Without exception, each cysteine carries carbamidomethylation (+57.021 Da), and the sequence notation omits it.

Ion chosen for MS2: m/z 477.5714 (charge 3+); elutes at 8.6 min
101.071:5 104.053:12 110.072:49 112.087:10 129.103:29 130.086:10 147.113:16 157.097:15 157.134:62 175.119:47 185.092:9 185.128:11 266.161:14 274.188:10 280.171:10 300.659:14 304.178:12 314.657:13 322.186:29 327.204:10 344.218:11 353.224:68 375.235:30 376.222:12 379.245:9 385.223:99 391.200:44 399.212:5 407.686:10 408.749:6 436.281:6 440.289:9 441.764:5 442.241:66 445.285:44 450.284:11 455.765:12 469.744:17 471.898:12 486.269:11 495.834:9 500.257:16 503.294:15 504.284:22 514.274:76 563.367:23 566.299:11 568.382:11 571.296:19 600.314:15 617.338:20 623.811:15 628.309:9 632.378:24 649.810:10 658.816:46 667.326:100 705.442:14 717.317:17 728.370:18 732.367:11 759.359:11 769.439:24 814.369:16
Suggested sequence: PSDRTAADNQTVR
Estimated confidence: secure
Runners-up: none close
Formula: C56H95N21O23
Backbone bonds with an ion: 10 of 12
Protein: Anti-oxydant protein, AhpC/TSA family (FRAAL0302, Q0RTW8)
Location: 119-131
Species: Frankia alni
Residues the ladder does not order: R4-A6
Matched peaks: 175.119 y1, 274.188 y2, 375.235 y3, 503.294 y4, 617.338 y5, 732.367 y6, 566.299 y10++, 623.811 y11++, 667.326 y12++, 185.092 b2, 628.309 b6, 314.657 b6++, 814.369 b8, 407.686 b8++, 486.269 y4-NH3, 600.314 y5-NH3, 300.659 y5-NH3++, 658.816 y12-NH3++, 157.097 a2, 471.898 prec-NH3+++, 101.071 immonium Q, 112.087 immonium R-NH3

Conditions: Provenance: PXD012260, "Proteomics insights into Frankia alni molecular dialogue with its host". Biological source: Frankia alni ACN14a. Sample details: strain: ACN14a. Peptides were produced with trypsin as the protease. Acquisition instrument: Q Exactive.